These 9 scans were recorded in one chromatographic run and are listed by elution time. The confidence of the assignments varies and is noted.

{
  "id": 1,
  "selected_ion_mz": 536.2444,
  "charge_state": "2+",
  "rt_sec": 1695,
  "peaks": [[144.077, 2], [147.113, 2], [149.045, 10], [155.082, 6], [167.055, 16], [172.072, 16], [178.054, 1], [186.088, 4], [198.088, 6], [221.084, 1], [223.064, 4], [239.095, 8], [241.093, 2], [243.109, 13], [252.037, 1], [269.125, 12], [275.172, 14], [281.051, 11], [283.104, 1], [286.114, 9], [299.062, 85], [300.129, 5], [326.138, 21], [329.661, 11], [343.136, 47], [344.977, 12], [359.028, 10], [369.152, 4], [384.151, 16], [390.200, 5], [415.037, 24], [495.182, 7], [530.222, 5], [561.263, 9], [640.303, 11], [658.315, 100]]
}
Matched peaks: 147.113 y1+ +K, 275.172 y3+ +GA, 390.200 y4+ +D, 561.263 y6+ +GN, 658.315 y7+ +P, 329.661 y7++, 172.072 b2+ +[Carbamyl]-GA, 286.114 b3+ +N, 343.136 b4+ +G, 640.303 y7-H2O+, 144.077 a2+, 155.082 PG internal, 186.088 AN internal, 243.109 ANG internal, 269.125 PGN internal, 384.151 PGND internal
Candidate: [Carbamyl]-GANGAPGNDGAK
Posterior probability: 0.90

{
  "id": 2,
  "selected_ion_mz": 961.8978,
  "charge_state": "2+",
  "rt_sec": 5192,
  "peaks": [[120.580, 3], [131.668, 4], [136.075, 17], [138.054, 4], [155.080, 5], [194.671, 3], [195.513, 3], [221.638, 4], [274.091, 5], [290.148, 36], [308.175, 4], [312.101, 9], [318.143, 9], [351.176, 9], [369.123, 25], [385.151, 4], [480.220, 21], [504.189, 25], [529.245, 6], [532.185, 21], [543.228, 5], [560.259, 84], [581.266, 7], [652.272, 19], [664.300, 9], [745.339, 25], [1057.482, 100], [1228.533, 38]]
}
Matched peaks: 560.259 y4+, 745.339 y6+ +GQ, 1057.482 y9+ +PSQ, 529.245 y9++, 312.101 b3+ +C[Pyro-carbamidomethyl]AP, 369.123 b4+ +G, 532.185 b5+ +Y, 543.228 y4-NH3+, 504.189 a5+, 155.080 PG internal, 318.143 PGY internal, 652.272 PGYYGN internal, 136.075 immonium Y
Candidate: C[Pyro-carbamidomethyl]APGYYGNPSQGQPC[Carbamidomethyl]QR
Posterior probability: 0.40

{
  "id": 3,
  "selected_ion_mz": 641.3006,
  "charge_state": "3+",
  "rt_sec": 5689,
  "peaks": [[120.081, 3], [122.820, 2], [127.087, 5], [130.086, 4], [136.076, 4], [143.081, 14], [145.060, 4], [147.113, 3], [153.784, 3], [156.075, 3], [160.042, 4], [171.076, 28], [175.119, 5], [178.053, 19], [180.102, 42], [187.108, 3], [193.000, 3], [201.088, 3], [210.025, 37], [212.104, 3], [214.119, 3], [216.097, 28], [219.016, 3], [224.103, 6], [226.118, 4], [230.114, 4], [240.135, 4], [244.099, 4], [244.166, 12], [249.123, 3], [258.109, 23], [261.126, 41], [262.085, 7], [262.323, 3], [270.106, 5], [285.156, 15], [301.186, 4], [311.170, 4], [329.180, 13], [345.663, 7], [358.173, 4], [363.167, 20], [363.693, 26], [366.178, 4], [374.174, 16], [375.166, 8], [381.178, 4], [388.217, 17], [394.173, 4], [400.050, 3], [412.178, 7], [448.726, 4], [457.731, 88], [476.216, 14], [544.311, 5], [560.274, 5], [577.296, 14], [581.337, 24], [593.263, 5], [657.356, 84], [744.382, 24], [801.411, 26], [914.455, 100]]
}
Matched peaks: 147.113 y1+ +K, 244.166 y2+ +P, 301.186 y3+ +G, 388.217 y4+ +S, 544.311 y6+ +GV, 657.356 y7+ +P[Oxidation], 329.180 y7++, 744.382 y8+ +S, 801.411 y9+ +G, 914.455 y10+ +P[Oxidation], 457.731 y10++, 270.106 b3+ +DGP, 130.086 y1-NH3+, 363.693 y8-H2O++, 448.726 y10-H2O++, 145.060 a2+, 143.081 P[Oxidation]G-CO internal, 171.076 P[Oxidation]G internal, 187.108 VS internal, 201.088 SP[Oxidation] internal, 212.104 TGA-H2O internal, 216.097 NT internal, 226.118 GPA internal, 230.114 TGA internal, 258.109 P[Oxidation]GS internal
Candidate: DGPP[Oxidation]GPAGNTGAP[Oxidation]GSP[Oxidation]GVSGPK
Posterior probability: 0.30

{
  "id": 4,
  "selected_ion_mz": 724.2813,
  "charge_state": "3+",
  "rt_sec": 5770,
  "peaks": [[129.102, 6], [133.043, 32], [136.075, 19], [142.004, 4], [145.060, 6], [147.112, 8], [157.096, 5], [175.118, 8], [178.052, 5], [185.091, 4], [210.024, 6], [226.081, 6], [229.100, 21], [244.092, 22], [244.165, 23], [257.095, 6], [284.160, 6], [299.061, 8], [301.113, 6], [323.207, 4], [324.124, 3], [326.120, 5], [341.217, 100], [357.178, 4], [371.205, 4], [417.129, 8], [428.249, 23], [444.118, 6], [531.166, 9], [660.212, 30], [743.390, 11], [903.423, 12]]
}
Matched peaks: 147.112 y1+ +K, 244.165 y2+ +P, 341.217 y3+ +P, 428.249 y4+ +S, 743.390 y7+ +SEV, 903.423 y8+ +C[Carbamidomethyl], 257.095 b2+ +C[Pyro-carbamidomethyl]I, 417.129 b3+ +C[Carbamidomethyl], 531.166 b4+ +N, 660.212 b5+ +E, 129.102 y1-H2O+, 323.207 y3-H2O+, 229.100 a2+, 145.060 SG internal, 157.096 SP-CO internal, 185.091 SP internal, 226.081 NE-H2O internal, 244.092 NE internal, 284.160 VSP internal, 301.113 NEG internal, 133.043 immonium C(cam), 136.075 immonium Y
Candidate: C[Pyro-carbamidomethyl]IC[Carbamidomethyl]NEGYSGEDC[Carbamidomethyl]SEVSPPK
Posterior probability: 0.75

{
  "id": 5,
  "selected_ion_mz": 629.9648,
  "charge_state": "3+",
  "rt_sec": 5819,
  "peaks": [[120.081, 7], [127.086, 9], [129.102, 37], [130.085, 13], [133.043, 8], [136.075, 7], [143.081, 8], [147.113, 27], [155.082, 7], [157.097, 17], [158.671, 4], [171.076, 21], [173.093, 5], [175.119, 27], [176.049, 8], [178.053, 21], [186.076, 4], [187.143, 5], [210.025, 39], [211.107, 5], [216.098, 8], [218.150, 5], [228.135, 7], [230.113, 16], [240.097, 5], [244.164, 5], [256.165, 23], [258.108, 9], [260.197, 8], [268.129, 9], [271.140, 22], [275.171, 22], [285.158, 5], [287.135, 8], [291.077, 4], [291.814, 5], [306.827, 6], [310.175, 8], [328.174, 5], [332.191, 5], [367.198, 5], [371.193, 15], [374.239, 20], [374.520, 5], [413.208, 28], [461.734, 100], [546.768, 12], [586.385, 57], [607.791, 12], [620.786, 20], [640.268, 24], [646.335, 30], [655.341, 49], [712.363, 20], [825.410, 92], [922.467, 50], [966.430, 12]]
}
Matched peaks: 147.113 y1+ +K, 655.341 y7+, 328.174 y7++, 712.363 y8+ +G, 825.410 y9+ +P[Oxidation], 413.208 y9++, 922.467 y10+ +P, 461.734 y10++, 546.768 y12++ +P[Oxidation]G, 157.097 b2+ +VG, 367.198 b4+ +PP[Oxidation], 966.430 b11+, 130.085 y1-NH3+, 371.193 y4-NH3+, 129.102 a2+, 127.086 GP-CO internal, 143.081 P[Oxidation]G-CO internal, 155.082 GP internal, 171.076 P[Oxidation]G internal, 211.107 PP[Oxidation] internal, 240.097 P[Oxidation]GS-H2O internal, 258.108 P[Oxidation]GS internal, 268.129 GPP[Oxidation] internal
Candidate: VGPP[Oxidation]GSNGNP[Oxidation]GPP[Oxidation]GPP[Oxidation]GPSGK
Posterior probability: 0.35

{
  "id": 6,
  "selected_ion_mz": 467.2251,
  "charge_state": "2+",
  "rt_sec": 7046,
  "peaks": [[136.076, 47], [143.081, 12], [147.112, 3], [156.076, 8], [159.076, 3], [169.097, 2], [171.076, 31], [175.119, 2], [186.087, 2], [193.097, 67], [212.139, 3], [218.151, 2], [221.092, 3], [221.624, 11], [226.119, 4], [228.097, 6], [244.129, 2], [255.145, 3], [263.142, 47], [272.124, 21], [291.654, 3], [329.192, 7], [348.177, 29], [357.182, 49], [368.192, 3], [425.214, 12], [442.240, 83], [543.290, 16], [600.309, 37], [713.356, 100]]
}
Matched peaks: 175.119 y1+ +R, 329.192 y3+ +GP, 442.240 y4+ +P[Oxidation], 221.624 y4++, 543.290 y5+ +T, 600.309 y6+ +G, 713.356 y7+ +P[Oxidation], 357.182 y7++, 221.092 b2+ +GY, 255.145 y2-NH3+, 425.214 y4-NH3+, 263.142 y5-H2O++, 291.654 y6-H2O++, 348.177 y7-H2O++, 193.097 a2+, 143.081 P[Oxidation]G-CO internal, 159.076 GT internal, 171.076 P[Oxidation]G internal, 272.124 P[Oxidation]GT internal, 136.076 immonium Y
Candidate: GYP[Oxidation]GTP[Oxidation]GPR
Posterior probability: 0.75

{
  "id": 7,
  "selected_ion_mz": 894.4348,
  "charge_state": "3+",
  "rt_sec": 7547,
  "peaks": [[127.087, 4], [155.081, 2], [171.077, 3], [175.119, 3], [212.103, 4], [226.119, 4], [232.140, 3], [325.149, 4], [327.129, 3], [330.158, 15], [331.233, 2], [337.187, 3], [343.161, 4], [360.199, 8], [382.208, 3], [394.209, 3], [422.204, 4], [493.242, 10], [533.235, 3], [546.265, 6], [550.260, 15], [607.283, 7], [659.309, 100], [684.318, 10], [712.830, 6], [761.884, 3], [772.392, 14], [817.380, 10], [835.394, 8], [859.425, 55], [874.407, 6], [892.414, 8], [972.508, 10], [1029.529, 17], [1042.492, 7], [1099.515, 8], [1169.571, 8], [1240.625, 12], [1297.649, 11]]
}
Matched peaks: 175.119 y1+ +R, 232.140 y2+ +G, 360.199 y3+ +Q, 546.265 y5+ +GE, 659.309 y6+ +P[Oxidation], 330.158 y6++, 772.392 y7+ +I, 859.425 y8+ +S, 972.508 y9+ +L, 1029.529 y10+ +G, 1240.625 y12+ +PN, 1297.649 y13+ +G, 761.884 y15++ +PQ, 343.161 b4+, 835.394 b9+, 892.414 b10+ +G, 325.149 b4-H2O+, 422.204 b5-H2O+, 817.380 b9-H2O+, 874.407 b10-H2O+, 127.087 GP-CO internal, 155.081 GP internal, 171.077 P[Oxidation]G internal, 212.103 PN internal, 226.119 PQ internal, 382.208 PNGL internal, 493.242 PP[Oxidation]GPQ internal, 550.260 PP[Oxidation]GPQG internal
Candidate: GDIGPP[Oxidation]GPQGPP[Oxidation]GPQGPNGLSIP[Oxidation]GEQGR
Posterior probability: 0.65

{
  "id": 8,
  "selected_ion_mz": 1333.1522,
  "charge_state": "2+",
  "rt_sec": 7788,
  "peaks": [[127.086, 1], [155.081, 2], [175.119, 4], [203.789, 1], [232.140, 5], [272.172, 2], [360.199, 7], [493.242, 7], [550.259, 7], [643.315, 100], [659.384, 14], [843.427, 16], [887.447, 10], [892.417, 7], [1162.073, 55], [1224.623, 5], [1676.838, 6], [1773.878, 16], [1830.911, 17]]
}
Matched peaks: 175.119 y1+ +R, 232.140 y2+ +G, 360.199 y3+ +Q, 643.315 y6+ +PGE, 843.427 y8+ +SI, 1224.623 y12+, 1676.838 y17+, 1773.878 y18+ +P, 887.447 y18++, 1830.911 y19+ +G, 1162.073 y24++, 892.417 b10+, 127.086 GP-CO internal, 155.081 GP internal, 493.242 PP[Oxidation]GPQ internal, 550.259 PP[Oxidation]GPQG internal
Candidate: GDIGPP[Oxidation]GPQGPP[Oxidation]GPQGPNGLSIPGEQGR
Posterior probability: 0.30

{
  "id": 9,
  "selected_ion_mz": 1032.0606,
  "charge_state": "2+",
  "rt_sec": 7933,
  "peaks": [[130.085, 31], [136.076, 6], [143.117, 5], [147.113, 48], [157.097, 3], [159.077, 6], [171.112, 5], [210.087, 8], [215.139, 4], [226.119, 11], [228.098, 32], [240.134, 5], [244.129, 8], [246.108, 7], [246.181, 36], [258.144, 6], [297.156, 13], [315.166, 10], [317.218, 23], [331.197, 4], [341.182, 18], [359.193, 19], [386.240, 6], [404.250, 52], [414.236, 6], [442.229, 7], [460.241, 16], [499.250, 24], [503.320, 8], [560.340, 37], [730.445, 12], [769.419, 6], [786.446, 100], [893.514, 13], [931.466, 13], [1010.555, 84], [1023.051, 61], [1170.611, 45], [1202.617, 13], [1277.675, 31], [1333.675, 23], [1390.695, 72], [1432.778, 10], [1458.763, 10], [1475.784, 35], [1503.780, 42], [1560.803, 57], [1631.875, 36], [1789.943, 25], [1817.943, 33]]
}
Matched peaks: 147.113 y1+ +K, 246.181 y2+ +V, 317.218 y3+ +A, 404.250 y4+ +S, 503.320 y5+ +V, 560.340 y6+ +G, 730.445 y8+ +GI, 893.514 y9+ +Y, 1277.675 y13+, 246.108 b2+ +[Carbamyl]-TT, 359.193 b3+ +L, 460.241 b4+ +T, 786.446 b7+ +GLR, 1170.611 b11+, 1333.675 b12+ +Y, 1390.695 b13+ +G, 1503.780 b14+ +I, 1560.803 b15+ +G, 1817.943 b18+ +VSA, 130.085 y1-NH3+, 386.240 y4-H2O+, 228.098 b2-H2O+, 341.182 b3-H2O+, 442.229 b4-H2O+, 499.250 b5-H2O+, 769.419 b7-NH3+, 331.197 a3+, 1475.784 a14+, 1789.943 a18+, 1023.051 prec-H2O++, 143.117 GL-CO internal, 157.097 GV internal, 159.077 TG internal, 171.112 GL internal, 215.139 TL internal, 226.119 GVS-H2O internal, 240.134 VSA-H2O internal, 244.129 GVS internal, 258.144 VSA internal, 315.166 GVSA internal, 136.076 immonium Y
Candidate: [Carbamyl]-TTLTGLRPGTEYGIGVSAVK
Posterior probability: 0.90

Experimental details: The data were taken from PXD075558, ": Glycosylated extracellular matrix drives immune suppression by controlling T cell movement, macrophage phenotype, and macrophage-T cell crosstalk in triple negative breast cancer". Organism: Homo sapiens. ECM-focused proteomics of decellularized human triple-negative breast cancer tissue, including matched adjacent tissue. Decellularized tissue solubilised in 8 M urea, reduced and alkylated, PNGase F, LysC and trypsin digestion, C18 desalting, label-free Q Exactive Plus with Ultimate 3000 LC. Peptides were generated by digestion with trypsin.